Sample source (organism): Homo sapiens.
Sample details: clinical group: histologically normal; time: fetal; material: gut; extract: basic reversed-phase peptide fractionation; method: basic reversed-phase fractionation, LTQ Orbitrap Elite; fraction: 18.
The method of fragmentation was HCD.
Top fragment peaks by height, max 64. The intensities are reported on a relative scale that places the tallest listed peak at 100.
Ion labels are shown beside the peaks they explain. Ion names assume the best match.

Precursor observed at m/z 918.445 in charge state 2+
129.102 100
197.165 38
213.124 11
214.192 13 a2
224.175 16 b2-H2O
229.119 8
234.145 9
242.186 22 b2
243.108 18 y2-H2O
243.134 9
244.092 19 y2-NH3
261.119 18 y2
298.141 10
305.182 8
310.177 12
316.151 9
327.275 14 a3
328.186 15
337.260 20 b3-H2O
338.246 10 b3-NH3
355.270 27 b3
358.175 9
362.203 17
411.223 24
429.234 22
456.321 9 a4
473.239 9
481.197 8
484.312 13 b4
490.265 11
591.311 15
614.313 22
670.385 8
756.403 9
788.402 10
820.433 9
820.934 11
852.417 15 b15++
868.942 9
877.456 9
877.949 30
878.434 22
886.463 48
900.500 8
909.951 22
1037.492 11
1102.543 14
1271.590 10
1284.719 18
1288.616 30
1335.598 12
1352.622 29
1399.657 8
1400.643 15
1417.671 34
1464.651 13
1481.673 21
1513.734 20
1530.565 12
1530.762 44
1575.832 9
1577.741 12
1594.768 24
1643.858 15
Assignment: KLLEGEESRLESGM[Oxidation]QN (confidence 90%)
Molecular formula: C74H126N22O30S
Matched intensity: 19%
Bond coverage: 5 of 15
From protein: Keratin, type II cytoskeletal 8 (KRT8, P05787)
Location: 393-408
Organism: Homo sapiens
Observed mass: 1834.875 Da
Residues whose order the peaks leave open: K1-L2, G5-M14